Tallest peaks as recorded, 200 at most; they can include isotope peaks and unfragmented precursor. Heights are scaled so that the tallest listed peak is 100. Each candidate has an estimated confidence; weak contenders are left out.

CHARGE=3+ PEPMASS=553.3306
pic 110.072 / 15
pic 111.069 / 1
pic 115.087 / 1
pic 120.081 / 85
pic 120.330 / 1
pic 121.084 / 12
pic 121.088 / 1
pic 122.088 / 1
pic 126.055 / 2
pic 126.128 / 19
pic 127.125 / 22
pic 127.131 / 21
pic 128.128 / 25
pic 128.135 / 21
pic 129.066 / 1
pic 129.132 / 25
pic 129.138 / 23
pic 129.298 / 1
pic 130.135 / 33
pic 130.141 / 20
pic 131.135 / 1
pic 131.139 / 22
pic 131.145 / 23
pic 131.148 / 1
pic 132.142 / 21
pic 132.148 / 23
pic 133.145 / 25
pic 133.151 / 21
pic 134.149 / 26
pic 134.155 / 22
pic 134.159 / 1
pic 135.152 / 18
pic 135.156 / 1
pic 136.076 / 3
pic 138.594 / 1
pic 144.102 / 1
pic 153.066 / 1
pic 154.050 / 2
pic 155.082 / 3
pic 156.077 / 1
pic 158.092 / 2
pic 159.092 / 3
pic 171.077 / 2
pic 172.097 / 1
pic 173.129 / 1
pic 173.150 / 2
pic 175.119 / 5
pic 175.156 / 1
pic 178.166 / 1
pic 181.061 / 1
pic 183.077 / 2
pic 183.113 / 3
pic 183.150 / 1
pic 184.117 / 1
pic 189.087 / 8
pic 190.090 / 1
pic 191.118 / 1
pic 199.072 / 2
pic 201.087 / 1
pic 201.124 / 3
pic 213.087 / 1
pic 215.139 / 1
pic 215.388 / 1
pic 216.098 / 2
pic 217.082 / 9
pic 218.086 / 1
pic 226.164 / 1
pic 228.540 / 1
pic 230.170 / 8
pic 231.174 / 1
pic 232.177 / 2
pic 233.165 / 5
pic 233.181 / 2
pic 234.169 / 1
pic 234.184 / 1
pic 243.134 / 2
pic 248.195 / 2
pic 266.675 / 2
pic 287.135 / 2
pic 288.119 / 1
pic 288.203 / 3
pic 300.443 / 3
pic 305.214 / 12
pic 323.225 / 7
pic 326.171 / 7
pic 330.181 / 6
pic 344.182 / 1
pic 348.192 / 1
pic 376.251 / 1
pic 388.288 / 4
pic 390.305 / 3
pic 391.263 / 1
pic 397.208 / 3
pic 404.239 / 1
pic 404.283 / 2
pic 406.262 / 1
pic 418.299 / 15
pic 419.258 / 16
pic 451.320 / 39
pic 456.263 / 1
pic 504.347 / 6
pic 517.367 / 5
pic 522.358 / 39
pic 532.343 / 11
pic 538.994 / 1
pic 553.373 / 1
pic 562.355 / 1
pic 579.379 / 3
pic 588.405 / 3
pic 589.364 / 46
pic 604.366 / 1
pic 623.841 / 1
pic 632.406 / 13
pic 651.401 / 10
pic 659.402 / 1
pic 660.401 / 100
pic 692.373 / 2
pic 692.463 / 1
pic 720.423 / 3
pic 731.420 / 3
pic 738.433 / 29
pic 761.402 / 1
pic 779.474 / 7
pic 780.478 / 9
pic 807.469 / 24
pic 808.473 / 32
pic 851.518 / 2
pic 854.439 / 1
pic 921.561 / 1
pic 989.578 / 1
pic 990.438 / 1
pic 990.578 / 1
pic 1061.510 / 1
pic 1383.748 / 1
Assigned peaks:
y_1 +K(tmtpro): 451.32
y_1^2: 226.16
y_2 +A: 522.36
y_3 +E: 651.40
y_4 +S: 738.43
y_5 +I: 851.52
b_1 +(tmtpro)-N: 419.26
b_2 +I: 532.34
b_3 +G: 589.36
b_4 +A: 660.40
b_5 +F: 807.47
y_4-H2O: 720.42
b_7-H2O: 989.58
a_1: 391.26
a_2: 504.35
a_4: 632.41
a_5: 779.47
int GA: 129.07
int IS-CO: 173.13
int EA-H2O: 183.08
int IS-H2O: 183.11
int SE-CO: 189.09
int SE-H2O: 199.07
int EA: 201.09
int IS: 201.12
int SE: 217.08
int SEA: 288.12
int FIS-H2O: 330.18
int FIS: 348.19
Imm-F: 120.08
intact tag: 305.21
reporter: 126.13
reporter: 127.13
reporter: 127.13
reporter: 128.13
reporter: 128.14
reporter: 129.13
reporter: 129.14
reporter: 130.14
reporter: 130.14
reporter: 131.14
reporter: 131.14
reporter: 131.15
reporter: 131.15
reporter: 132.14
reporter: 132.15
reporter: 133.15
reporter: 133.15
reporter: 134.15
reporter: 134.16
reporter: 134.16
reporter: 135.15
reporter: 135.16
Imm-F iso1: 121.08
Imm-F iso2: 122.09
int SE-CO iso1: 190.09
int SE iso1: 218.09
Leading candidate: (tmtpro)-NIGAFISEAK(tmtpro), high
Elemental formula: C63[13C]14H126N14[15N]4O21; Intensity explained: 82%; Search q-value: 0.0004; From protein: Nebulette (NEBL, O76041); Position in protein: 79-88; Species: Homo sapiens; Residues the ladder does not order: none

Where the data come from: Organism of origin: Homo sapiens. Protein digestion was performed with trypsin. Instrument used: Q Exactive HF-X. Fragment peaks have been charge-reduced to 1+ wherever their charge could be determined.